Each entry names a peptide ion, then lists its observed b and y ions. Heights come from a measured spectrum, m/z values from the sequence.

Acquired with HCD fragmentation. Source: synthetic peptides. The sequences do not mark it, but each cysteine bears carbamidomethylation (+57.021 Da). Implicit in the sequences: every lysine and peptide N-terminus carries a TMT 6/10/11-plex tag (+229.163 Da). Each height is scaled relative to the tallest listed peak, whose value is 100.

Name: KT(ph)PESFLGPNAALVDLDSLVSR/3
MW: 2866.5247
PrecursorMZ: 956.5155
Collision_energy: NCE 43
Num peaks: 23
175.119 26 y1
262.151 8 y2
294.218 11 b1 2+
361.219 7 y3
384.725 14 b2 2+
474.303 6 y4
497.772 4 b4 2+
561.336 100 y5
587.428 16 b1
614.823 3 b6 2+
671.365 2 b7 2+
676.362 9 y6
699.875 6 b8 2+
789.446 42 y7
805.423 4 b10 2+
904.473 18 y8
1003.542 16 y9
1116.626 12 y10
1187.663 10 y11
1258.700 5 y12
1372.743 3 y13
1469.796 5 y14
1526.817 5 y15

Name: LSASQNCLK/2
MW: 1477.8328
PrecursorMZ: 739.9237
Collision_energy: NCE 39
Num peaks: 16
343.254 79 b1
376.276 100 y1
430.286 65 b2
489.360 35 y2
501.323 41 b3
588.355 29 b4
649.390 29 y3
716.414 24 b5
763.433 35 y4
830.457 24 b6
891.492 9 y5
978.524 24 y6
990.488 18 b7
1049.561 12 y7
1103.572 9 b8
1136.593 29 y8

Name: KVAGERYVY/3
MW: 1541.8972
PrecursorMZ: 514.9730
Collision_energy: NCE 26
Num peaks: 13
182.081 100 y1
281.150 30 y2
294.218 100 b1 2+
343.752 100 b2 2+
379.270 83 b3 2+
407.781 17 b4 2+
472.302 91 b5 2+
550.353 30 b6 2+
600.314 39 y4
681.419 35 b8 2+
786.378 43 y6
857.415 61 y7
956.484 56 y8

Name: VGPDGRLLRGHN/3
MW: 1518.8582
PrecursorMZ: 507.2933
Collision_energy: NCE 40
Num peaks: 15
133.061 8 y1
270.120 5 y2
327.141 3 y3
329.239 23 b1
386.260 25 b2
406.235 7 b6 2+
461.770 54 y8 2+
462.777 7 b7 2+
483.242 2 y4
519.319 3 b8 2+
596.326 7 y5
598.340 100 b4
625.880 7 b10 2+
655.361 4 b5
709.410 6 y6

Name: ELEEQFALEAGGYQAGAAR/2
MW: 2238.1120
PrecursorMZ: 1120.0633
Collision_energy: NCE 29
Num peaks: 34
175.119 39 y1
246.156 7 y2
317.193 7 y3
359.213 87 b1
374.215 15 y4
445.252 18 y5
472.297 47 b2
601.339 75 b3
730.382 77 b4
736.374 9 y7
793.395 14 y8
850.417 51 y9
858.441 90 b5
921.454 100 y10
1005.509 74 b6
1050.496 70 y11
1076.546 92 b7
1163.580 62 y12
1189.630 61 b8
1234.617 80 y13
1318.673 67 b9
1381.686 71 y14
1389.710 26 b10
1446.731 9 b11
1503.753 10 b12
1509.745 49 y15
1638.787 46 y16
1666.816 9 b13
1767.830 33 y17
1794.875 7 b14
1865.912 3 b15
1880.914 31 y18
1922.933 3 b16
1993.970 3 b17

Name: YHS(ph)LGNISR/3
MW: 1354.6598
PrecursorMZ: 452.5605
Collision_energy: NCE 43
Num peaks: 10
175.119 66 y1
262.151 33 y2
265.650 39 b2 2+
349.149 4 b3 2+
375.235 19 y3
393.234 100 b1
489.278 18 y4
530.292 21 b2
546.299 63 y5
659.383 7 y6

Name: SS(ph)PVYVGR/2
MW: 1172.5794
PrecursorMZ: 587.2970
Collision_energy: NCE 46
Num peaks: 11
175.119 100 y1
232.140 31 y2
317.202 44 b1
331.209 22 y3
345.700 1 y6 2+
484.201 10 b2
494.272 24 y4
593.341 6 y5
680.322 10 b4
690.393 47 y6
843.385 2 b5